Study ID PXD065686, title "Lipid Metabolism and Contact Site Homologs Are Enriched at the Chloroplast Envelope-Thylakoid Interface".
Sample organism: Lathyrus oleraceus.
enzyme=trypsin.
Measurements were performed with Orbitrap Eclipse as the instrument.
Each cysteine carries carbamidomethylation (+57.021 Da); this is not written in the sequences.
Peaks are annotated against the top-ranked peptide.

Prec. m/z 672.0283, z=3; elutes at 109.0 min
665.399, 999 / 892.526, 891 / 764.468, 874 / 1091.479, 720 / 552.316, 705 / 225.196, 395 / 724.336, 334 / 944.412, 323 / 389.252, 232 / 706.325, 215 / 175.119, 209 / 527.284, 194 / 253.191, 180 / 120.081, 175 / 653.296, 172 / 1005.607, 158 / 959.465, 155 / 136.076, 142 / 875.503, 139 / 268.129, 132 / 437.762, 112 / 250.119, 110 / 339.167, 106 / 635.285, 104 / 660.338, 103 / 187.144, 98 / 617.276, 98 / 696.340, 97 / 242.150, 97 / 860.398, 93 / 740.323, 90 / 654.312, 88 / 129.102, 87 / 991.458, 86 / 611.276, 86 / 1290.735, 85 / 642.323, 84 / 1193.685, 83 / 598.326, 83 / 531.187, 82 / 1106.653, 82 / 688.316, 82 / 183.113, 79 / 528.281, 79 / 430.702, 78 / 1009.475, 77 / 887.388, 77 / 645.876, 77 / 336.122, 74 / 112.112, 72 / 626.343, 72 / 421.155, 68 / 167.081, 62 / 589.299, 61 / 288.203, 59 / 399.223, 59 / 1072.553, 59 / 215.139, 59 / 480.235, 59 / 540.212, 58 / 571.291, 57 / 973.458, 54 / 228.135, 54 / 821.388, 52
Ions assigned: 175.12: y1 +R, 288.20: y2 +L, 389.25: y3 +T, 552.32: y4 +Y, 665.40: y5 +L, 764.47: y6 +V, 892.53: y7 +Q, 1005.61: y8 +L, 1106.65: y9 +T, 1193.69: y10 +S, 1290.74: y11 +P, 645.88: y11²⁺, 336.12: b3 +TSM(ox), 540.21: b5 +FG, 653.30: b6 +L, 724.34: b7 +A, 821.39: b8 +P, 1009.48: b10 +ST, 875.50: y7-NH3, 437.76: y7-H2O²⁺, 589.30: b6-CH4SO, 635.29: b6-H2O, 660.34: b7-CH4SO, 706.33: b7-H2O, 991.46: b10-H2O, 696.34: a7, 187.14: int TL-CO, 215.14: int TL, 228.14: int QV, 242.15: int LQ, 399.22: int PSTL, 527.28: int PSTLQ, 120.08: imm F, 136.08: imm Y
Peptide call: TSM(ox)FGLAPSTLQVLYTLR (99%)
Explained intensity: 65%
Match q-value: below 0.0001
Protein: NERD domain-containing protein (KIW84_025531, A0A9D4YIM5)